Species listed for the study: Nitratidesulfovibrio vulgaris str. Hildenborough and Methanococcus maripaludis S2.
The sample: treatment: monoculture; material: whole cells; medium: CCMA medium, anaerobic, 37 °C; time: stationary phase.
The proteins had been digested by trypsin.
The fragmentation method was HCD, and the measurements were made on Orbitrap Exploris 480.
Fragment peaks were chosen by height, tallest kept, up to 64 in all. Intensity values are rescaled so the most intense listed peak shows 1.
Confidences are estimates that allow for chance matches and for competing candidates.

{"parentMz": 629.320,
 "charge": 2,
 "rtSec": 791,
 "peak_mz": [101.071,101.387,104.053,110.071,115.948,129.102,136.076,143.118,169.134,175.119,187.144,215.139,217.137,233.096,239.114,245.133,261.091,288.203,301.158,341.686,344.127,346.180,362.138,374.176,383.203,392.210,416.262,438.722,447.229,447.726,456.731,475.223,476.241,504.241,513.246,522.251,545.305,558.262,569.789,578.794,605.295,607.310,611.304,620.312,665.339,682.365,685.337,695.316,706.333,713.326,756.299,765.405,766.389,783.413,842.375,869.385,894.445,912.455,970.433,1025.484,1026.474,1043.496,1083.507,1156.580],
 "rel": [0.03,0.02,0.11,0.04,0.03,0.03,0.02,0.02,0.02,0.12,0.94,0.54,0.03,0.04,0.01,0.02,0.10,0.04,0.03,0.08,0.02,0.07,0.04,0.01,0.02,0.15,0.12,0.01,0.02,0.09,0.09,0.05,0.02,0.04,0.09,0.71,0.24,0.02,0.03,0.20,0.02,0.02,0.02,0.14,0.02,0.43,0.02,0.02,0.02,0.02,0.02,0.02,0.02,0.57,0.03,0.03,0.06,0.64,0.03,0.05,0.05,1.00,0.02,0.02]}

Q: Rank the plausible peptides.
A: TLMETHEQIR, 99%

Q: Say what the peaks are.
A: 101.071 (imm(Q)); 104.053 (imm(M)); 110.071 (imm(H)); 175.119 (y1); 187.144 (a2); 215.139 (b2); 217.137 (int. LM-28); 233.096 (int. ME-28); 239.114 (int. TH); 245.133 (int. LM); 261.091 (int. ME); 288.203 (y2); 341.686 (y5^2); 344.127 (int. MET-18); 346.180 (b3); 362.138 (int. MET); 374.176 (int. LME); 383.203 (y6-18^2); 392.210 (y6^2); 416.262 (y3); 447.229 (a4); 447.726 (y7-18^2); 456.731 (y7^2); 475.223 (b4); 513.246 (y8-18^2); 522.251 (y8^2); 545.305 (y4); 558.262 (b5-18); 569.789 (y9-18^2); 578.794 (y9^2); 620.312 (prec-18^2); 665.339 (y5-17); 682.365 (y5); 685.337 (a6); 695.316 (b6-18); 713.326 (b6); 765.405 (y6-18); 766.389 (y6-17); 783.413 (y6); 842.375 (b7); 894.445 (y7-18); 912.455 (y7); 970.433 (b8); 1025.484 (y8-18); 1026.474 (y8-17); 1043.496 (y8); 1083.507 (b9); 1156.580 (y9)

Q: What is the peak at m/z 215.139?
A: The signal at m/z 215.139 is annotated b2: the first 2 residues (TL), charge 1+.

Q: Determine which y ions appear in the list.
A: y1, y2, y3, y4, y5, y6, y7, y8 and y9.

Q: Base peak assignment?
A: m/z 1043.496 is assigned as y8, that is, the last 8 residues (METHEQIR), charge 1+.

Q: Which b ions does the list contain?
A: b2, b3, b4, b6, b7, b8 and b9.